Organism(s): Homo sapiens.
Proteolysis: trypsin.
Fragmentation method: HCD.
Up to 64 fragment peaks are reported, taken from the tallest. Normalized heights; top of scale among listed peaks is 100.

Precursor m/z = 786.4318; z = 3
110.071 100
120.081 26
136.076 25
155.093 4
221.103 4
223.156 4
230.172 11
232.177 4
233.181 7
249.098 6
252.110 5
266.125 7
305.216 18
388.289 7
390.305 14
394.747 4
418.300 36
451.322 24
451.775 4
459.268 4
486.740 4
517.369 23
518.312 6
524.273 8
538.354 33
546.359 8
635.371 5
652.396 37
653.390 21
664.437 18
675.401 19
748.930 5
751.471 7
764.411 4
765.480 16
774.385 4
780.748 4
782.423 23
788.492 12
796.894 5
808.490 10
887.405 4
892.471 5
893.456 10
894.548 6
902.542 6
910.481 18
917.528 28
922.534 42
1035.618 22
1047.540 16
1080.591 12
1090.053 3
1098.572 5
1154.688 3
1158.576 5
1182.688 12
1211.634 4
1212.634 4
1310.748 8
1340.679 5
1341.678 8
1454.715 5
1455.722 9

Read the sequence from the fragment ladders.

Precursor m/z 786.4318 at 3+ works out to 2356.274 Da neutral mass.

The y ions, taken from the C-terminus, build up from water plus a proton (19.018):
y1 451.322: +432.304 = K(+304.21)
y2 538.354: +87.032 = S
y4 782.423: +244.069 = a gap, perhaps D + E, or M(+15.99) + P
y5 910.481: +128.058 = Q
y6 1047.540: +137.059 = H
From the last y ion to the whole peptide (MH+): 1309.74 = an unread stretch

Here is the b series, read from the N-terminus and starting from a proton (1.007):
b1 418.300: +417.293 = L/I with the terminal +304.21
b2 517.369: +99.069 = V
b3 664.437: +147.068 = F
b4 751.471: +87.034 = S
b5 808.490: +57.019 = G
b6 922.534: +114.044 = N
b7 1035.618: +113.084 = L/I
b8 1182.688: +147.070 = F
b9 1310.748: +128.060 = Q

Combined: (tmtpro)-LVFSGNLFQHQ[244.069 Da]SK(tmtpro). These steps give only the mass of each gap. I and L are not distinguished.

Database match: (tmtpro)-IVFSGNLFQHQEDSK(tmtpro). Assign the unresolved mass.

The gap of 244.069 is ED, calculated 244.070.
Whole peptide: calculated 2356.267 Da, measured 2356.274.

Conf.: 99%
Peak assignments:
451.322 → y(1)
538.354 → y(2)
782.423 → y(4)
910.481 → y(5)
1047.540 → y(6)
524.273 → y(6)(2+)
418.300 → b(1)
517.369 → b(2)
664.437 → b(3)
751.471 → b(4)
808.490 → b(5)
922.534 → b(6)
1035.618 → b(7)
1182.688 → b(8)
1310.748 → b(9)
635.371 → y(3)-H2O
764.411 → y(4)-H2O
892.471 → y(5)-H2O
893.456 → y(5)-NH3
1158.576 → y(7)-NH3
390.305 → a(1)
1154.688 → a(8)
266.125 → int. QH
110.071 → imm. H
120.081 → imm. F
305.216 → intact tag